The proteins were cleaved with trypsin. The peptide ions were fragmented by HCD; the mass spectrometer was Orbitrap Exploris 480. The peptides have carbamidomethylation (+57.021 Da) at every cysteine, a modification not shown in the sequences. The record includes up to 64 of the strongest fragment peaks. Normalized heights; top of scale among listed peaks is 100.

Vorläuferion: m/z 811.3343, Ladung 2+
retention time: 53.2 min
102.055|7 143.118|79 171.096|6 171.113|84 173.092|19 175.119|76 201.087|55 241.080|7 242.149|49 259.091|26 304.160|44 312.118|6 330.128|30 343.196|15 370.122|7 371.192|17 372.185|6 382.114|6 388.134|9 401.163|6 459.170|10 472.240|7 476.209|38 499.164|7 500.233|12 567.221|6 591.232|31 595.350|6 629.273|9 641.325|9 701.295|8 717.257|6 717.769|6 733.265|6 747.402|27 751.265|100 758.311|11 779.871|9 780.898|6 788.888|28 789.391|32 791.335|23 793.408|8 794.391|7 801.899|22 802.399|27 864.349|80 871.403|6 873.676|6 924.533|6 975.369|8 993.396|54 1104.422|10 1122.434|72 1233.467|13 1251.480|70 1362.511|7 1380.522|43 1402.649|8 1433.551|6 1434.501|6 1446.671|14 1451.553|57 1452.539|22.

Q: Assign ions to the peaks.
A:
175.119	y_1
304.160	y_2
476.209	y_4
591.232	y_5
751.265	y_6
864.349	y_7
993.396	y_8
1122.434	y_9
1251.480	y_10
1380.522	y_11
1451.553	y_12
171.113	b_2
242.149	b_3
371.192	b_4
500.233	b_5
629.273	b_6
758.311	b_7
871.403	b_8
975.369	y_8-H2O
1104.422	y_9-H2O
1233.467	y_10-H2O
1362.511	y_11-H2O
1433.551	y_12-H2O
717.769	y_12-NH3^2
143.118	a_2
343.196	a_4
472.240	a_5
173.092	internal AE-CO
201.087	internal AE
241.080	internal EE-H2O
259.091	internal EE
312.118	internal AEE-H2O
330.128	internal AEE
370.122	internal EEE-H2O
388.134	internal EEE
459.170	internal AEEE
102.055	imm(E)

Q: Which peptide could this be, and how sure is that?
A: AVAEEEELCDGDER (0.99)

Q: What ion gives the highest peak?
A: m/z 751.265 represents y_6, namely the last 6 residues (CDGDER), charge 1+.

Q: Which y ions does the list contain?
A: y1, y2, y4, y5, y6, y7, y8, y9, y10, y11 and y12.

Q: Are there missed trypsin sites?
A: No, none.